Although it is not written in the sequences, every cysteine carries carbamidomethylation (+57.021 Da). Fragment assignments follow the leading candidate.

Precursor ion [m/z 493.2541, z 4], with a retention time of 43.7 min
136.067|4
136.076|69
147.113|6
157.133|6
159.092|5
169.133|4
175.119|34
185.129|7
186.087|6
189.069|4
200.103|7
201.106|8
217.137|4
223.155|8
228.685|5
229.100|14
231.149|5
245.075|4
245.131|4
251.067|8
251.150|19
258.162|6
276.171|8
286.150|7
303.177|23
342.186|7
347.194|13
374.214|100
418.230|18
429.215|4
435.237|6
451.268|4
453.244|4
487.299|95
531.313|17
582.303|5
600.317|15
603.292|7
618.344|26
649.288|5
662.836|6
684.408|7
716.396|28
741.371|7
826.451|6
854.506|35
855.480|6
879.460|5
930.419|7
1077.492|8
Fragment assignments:
175.119 y1+ +R
303.177 y2+ +Q
374.214 y3+ +A
487.299 y4+ +L
618.344 y5+ +M
276.171 b2+ +KF
603.292 b10++
286.150 y2-NH3+
258.162 b2-H2O+
600.317 b5-NH3+
157.133 int LA-CO
185.129 int LA
200.103 int AQ
201.106 int PM-CO
229.100 int PM
245.075 int DE
245.131 int FP
342.186 int PML
429.215 int PMLS
Likeliest peptide: KFPMLSKDEEFMLAQR
Match probability: 0.90
Calculated monoisotopic mass: 1968.9801 Da | Matched intensity: 54% | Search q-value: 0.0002 | Source protein: RNA polymerase sigma factor RpoH (rpoH, B8H3C3) | Residues: 24-39 | Taxon: Caulobacter vibrioides | Stretches of unproven order: K1-F2, P3-E10

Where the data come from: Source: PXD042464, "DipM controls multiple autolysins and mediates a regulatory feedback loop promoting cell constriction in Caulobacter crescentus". organism=Caulobacter vibrioides. Sample details: strain: NA1000 derivative; material: cells; extract: anti-FLAG co-immunoprecipitation after formaldehyde crosslinking. The peptides result from digestion with trypsin. Instrument: Q Exactive Plus, HCD.